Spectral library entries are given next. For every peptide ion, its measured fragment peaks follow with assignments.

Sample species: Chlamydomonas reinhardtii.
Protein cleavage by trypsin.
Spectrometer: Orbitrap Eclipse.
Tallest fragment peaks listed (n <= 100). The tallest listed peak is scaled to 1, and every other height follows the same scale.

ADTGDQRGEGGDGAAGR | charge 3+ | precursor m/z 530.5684
155.198 0.019
156.268 0.019
159.076 0.174 a2+
167.150 0.022
174.280 0.021
175.119 0.026 y1+
181.510 0.074
181.515 0.226
181.570 0.021
185.268 0.019
187.071 0.238 b2+
188.084 0.025
192.457 0.022
217.035 0.022
217.082 0.031 internal DT
232.140 0.039 y2+
235.119 0.036
240.855 0.025
248.811 0.024
268.030 0.026
273.635 0.038 y6++
274.103 0.049 internal DTG
288.119 0.087 b3+
303.178 0.134 y3+
327.131 0.030 b4-H2O+
329.194 0.023
355.968 0.026
374.215 0.060 y4+
420.684 0.026
424.149 0.027
431.237 0.289 y5+
431.591 0.029
456.694 0.054 b9-H2O++
462.543 0.115
462.877 0.130
465.699 0.050 b9++
468.547 0.509 y15+++
495.572 0.028
500.886 0.165
501.740 0.088 y11++
515.911 0.051
518.562 0.047
518.895 0.098
524.565 0.788 prec-H2O+++
546.264 0.111 y6+
556.764 0.040 y12-H2O++
557.233 0.033
557.258 0.092 y12-NH3++
565.769 0.522 y12++
598.381 0.033
603.286 0.072 y7+
623.282 0.319 y13++
642.787 0.069 y14-H2O++
643.285 0.074 y8-NH3+
651.793 0.909 y14++
651.822 0.021
660.306 0.148 y8+
668.266 0.029
685.291 0.051
693.312 0.032 y15-H2O++
693.812 0.066
696.317 0.029
700.302 0.040
702.317 1.000 y15++
717.050 0.027
744.326 0.063 b7+
750.825 0.144 y16-H2O++
759.830 0.230 y16++
846.370 0.081 y10+
851.067 0.029
872.348 0.041
926.801 0.028
962.529 0.030
973.398 0.053
1022.009 0.030
1122.254 0.029
1170.055 0.028
1524.899 0.037
Certainty: 99%

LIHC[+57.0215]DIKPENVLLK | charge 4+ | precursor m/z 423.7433
150.711 0.099
154.604 0.093
155.985 0.098
166.061 0.110
175.145 0.100
180.222 0.103
181.514 1.000
181.519 0.661
199.181 0.129 a2+
206.040 0.110
213.585 0.112
236.621 0.113
236.726 0.124
260.070 0.124
260.196 0.240 y2+
278.015 0.137
278.394 0.127
323.361 0.131
364.233 0.160 b3+
373.281 0.167 y3+
404.179 0.124
472.350 0.177 y4+
524.258 0.135 b4+
526.209 0.209 internal IHC[+57.0215]D
526.961 0.143 y13+++
602.295 0.278 b10-NH3++
610.809 0.372 b10++
652.329 0.141
660.344 0.176 b11++
660.845 0.186 b11++ 13C
695.408 0.132
723.057 0.139
728.477 0.117
734.559 0.119
752.369 0.151 b6+
812.487 0.386 y7+
838.307 0.135
1912.924 0.152
Certainty: 99%

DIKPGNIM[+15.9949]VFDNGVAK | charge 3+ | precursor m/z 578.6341
181.514 1.000
181.520 0.443
183.113 0.113
186.025 0.081
193.097 0.341
200.823 0.084
201.123 0.798 a2+
206.878 0.080
218.150 0.158 y2+
226.661 0.094
229.118 0.109 b2+
237.238 0.095
265.245 0.091
267.135 0.089
269.124 0.152 internal PGN
270.033 0.102
301.465 0.095
356.527 0.114
375.693 0.104 y7++
396.805 0.109
398.296 0.098
443.228 0.209 b8++
481.559 0.114
488.283 0.155 y5+
498.745 0.158 y9++
510.304 0.210
522.899 0.117
527.620 0.192
529.451 0.096
543.304 0.096
557.302 0.172 prec-CH4SO+++
557.636 0.297 prec-CH4SO+++ 13C
559.247 0.107
603.310 0.321 y6+
625.331 0.443 b6+
632.017 0.111
657.341 0.268 y13-CH4SO++
689.345 0.255 y13++
689.846 0.269 y13++ 13C
698.723 0.474
721.896 0.148
732.427 0.121
738.415 0.379 b7+
750.378 0.925 y7+
753.394 0.132 y14++
753.893 0.415
807.878 0.105
849.446 0.583 y8+
851.635 0.112
885.450 0.122 b8+
886.452 0.153
889.786 0.135
993.416 0.108
996.479 0.196 y9+
1361.946 0.120
1457.765 0.141
1502.903 0.110
1514.914 0.121
1782.827 0.123
Certainty: 99%

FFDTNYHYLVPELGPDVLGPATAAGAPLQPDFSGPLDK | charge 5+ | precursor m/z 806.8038
181.515 0.120
183.149 0.067 internal PL-CO
211.144 0.058 internal PL
213.087 0.114 internal PD
226.118 0.061 internal QP
227.102 0.081 internal PE
228.170 0.047
252.134 0.041
267.149 0.076 a2+
270.108 0.088 internal GPD
295.144 0.046 b2+
309.156 0.039
312.155 0.051 internal PDV
319.169 0.040
339.203 0.346 internal PLQ
340.187 0.072 internal PEL
383.193 0.055 internal LGPD
397.209 0.044 internal PELG
410.240 0.032 internal APLQ
439.738 0.032
469.240 0.040 internal PATAAG
472.276 0.056 y4+
482.260 0.036 internal PDVLG
488.242 0.368 y9++
522.267 0.041
529.298 0.076 y5+
540.278 0.112
543.267 0.041 y10-H2O++
565.298 0.028
579.289 0.060
587.773 0.031
591.277 0.030
597.299 0.072
600.816 0.054
609.288 0.152 internal PELGPD
616.330 0.107 y6+
623.834 0.181
636.806 0.029
637.303 0.031
648.827 0.037 y12-NH3++
650.803 0.067 b10++
651.304 0.070 b10++ 13C
657.340 0.210 y12++
669.988 0.038
670.322 0.061
673.851 0.039
680.364 0.031
692.859 0.034 y13++
708.355 0.113
710.383 0.032
721.370 0.033 y14++
743.441 0.029
756.888 0.031 y15++
757.390 0.049 y15++ 13C
763.398 0.100 y7+
763.851 0.051 b12++
764.352 0.064 b12++ 13C
792.908 0.046
799.420 0.053
820.393 0.055 b13++
820.894 0.080 b13++ 13C
821.440 0.059
829.372 0.033
834.077 0.044
842.434 0.111
842.768 0.195
848.903 0.086 b14++
878.424 0.056 y8+
878.467 0.090
890.509 0.039
891.455 0.105
926.975 0.107 y19++
929.150 0.037
935.494 0.050
954.943 0.056 b16++
955.486 0.122 y20++
975.478 1.000 y9+
1004.477 0.102 b17++
1004.979 0.144 b17++ 13C
1006.463 0.054
1009.058 0.032
1050.540 0.075
1061.020 0.070 b18++
1086.510 0.053 y10-NH3+
1088.447 0.044 b8+
1089.530 0.079 b19++
1103.535 0.069 y10+
1201.530 0.120 b9+
1246.661 0.154
1263.146 0.070
1300.599 0.566 b10+
1313.673 0.213 y12+
1336.681 0.040
1359.666 0.053
1441.732 0.039 y14+
1526.695 0.047 b12+
1527.695 0.053 b12+ 13C
1639.780 0.037 b13+
1640.781 0.043 b13+ 13C
1696.802 0.039 b14+
Certainty: 99%